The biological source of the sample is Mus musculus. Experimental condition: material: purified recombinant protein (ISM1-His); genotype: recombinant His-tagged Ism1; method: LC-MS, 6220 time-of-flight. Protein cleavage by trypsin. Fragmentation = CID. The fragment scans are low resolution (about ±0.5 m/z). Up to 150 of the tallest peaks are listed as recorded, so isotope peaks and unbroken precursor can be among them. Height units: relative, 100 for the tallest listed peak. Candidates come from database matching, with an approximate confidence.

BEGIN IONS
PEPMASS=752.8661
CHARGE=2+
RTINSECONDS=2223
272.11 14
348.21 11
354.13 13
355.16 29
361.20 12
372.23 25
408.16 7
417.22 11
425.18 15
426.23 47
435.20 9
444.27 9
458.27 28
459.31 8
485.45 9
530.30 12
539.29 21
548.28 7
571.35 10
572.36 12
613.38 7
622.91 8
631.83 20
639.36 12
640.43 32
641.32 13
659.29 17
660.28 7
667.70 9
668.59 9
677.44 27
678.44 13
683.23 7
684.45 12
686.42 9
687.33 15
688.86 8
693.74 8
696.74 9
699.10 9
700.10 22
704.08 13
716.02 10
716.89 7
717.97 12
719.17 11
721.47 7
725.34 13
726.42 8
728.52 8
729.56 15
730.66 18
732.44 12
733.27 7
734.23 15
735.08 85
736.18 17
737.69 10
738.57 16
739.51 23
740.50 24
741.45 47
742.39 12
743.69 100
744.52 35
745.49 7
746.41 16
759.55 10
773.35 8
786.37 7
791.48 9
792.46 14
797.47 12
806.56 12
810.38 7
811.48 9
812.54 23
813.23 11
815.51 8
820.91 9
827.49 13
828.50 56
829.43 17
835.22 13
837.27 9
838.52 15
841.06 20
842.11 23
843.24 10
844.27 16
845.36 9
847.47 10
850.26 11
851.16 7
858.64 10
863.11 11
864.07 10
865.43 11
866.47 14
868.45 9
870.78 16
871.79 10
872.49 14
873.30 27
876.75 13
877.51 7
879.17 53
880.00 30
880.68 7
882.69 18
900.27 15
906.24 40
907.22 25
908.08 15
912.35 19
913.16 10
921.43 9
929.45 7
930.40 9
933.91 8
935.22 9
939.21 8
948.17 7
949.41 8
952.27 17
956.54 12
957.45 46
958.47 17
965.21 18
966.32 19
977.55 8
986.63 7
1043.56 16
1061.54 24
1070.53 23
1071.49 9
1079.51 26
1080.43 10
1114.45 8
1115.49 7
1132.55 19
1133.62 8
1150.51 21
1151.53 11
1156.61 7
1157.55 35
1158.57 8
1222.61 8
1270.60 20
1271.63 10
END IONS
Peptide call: SM[Oxidation]LSLESTTLAAQH (0.99)
Elemental formula: C62H105N17O24S
Calculated mass: 1503.7239 Da
Precursor mass error: -4.2 ppm
Share of listed intensity explained: 32%
Precursor neutral mass: 1503.718 Da
Termini: one end was not made by the enzyme
Ions assigned: 348.21 b3, 355.16 y3, 408.16 y4-H2O, 417.22 b4-H2O, 426.23 y4, 435.20 b4, 530.30 b5-H2O, 539.29 y5, 548.28 b5, 640.43 y6, 641.32 y6 13C, 659.29 b6-H2O, 741.45 y7, 742.39 y7 13C, 743.69 parent-H2O^2, 810.38 y8-H2O, 828.50 y8, 829.43 y8 13C, 865.43 b8, 949.41 b9-NH3, 957.45 y9, 958.47 y9 13C, 1061.54 b10-H2O, 1070.53 y10, 1071.49 y10 13C, 1079.51 b10, 1080.43 b10 13C, 1132.55 b11-H2O, 1133.62 b11-H2O 13C, 1150.51 b11, 1151.53 b11 13C, 1157.55 y11, 1158.57 y11 13C, 1270.60 y12, 1271.63 y12 13C